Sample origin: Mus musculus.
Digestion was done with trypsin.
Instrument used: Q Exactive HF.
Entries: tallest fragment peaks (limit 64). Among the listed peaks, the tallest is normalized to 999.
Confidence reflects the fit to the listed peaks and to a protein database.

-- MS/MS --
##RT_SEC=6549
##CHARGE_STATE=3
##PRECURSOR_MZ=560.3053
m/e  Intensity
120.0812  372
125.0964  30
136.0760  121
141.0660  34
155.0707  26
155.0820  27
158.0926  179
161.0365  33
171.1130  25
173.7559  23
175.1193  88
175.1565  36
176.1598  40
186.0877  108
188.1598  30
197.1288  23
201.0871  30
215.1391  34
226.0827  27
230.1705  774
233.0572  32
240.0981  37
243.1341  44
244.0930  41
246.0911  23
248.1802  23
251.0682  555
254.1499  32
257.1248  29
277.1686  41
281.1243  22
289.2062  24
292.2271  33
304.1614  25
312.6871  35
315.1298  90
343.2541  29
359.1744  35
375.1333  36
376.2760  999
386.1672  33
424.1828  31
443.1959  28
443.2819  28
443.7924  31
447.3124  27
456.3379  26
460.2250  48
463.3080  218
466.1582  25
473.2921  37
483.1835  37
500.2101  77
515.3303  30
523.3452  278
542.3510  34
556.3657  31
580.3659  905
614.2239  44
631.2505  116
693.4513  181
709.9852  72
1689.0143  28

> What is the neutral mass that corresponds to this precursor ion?
Neutral mass: 1677.894 Da; formula: (m/z − 1.00728) × 3.

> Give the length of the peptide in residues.
13 residues in total.

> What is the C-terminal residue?
K (lysine).

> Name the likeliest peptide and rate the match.
NAAENMLEILGFK[+229.1629], high, 99%

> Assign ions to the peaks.
| m/z | ion |
|---|---|
| 120.0812 | F immonium |
| 158.0926 | a2 |
| 171.1130 | int LG |
| 186.0877 | b2 |
| 201.0871 | int AE |
| 215.1391 | int LE-CO |
| 226.0827 | int EN-H2O |
| 230.1705 | cleaved tag |
| 240.0981 | b3-NH3 |
| 243.1341 | int LE |
| 244.0930 | int EN |
| 246.0911 | int NM |
| 257.1248 | b3 |
| 315.1298 | int AEN |
| 359.1744 | int NML |
| 375.1333 | int ENM |
| 376.2760 | y1 |
| 386.1672 | b4 |
| 483.1835 | b5-NH3 |
| 500.2101 | b5 |
| 523.3452 | y2 |
| 580.3659 | y3 |
| 614.2239 | b6-NH3 |
| 631.2505 | b6 |
| 693.4513 | y4 |

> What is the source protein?
Double-stranded RNA-binding protein Staufen homolog 1 (Stau1, Q9Z108), residues 253 to 265.

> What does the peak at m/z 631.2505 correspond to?
Ion: b6. m/z: 631.2505. Corresponds to the first 6 residues (NAAENM), charge 1+.

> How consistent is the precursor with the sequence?
From the calculated m/z, 560.3060, an error of -1.3 ppm follows.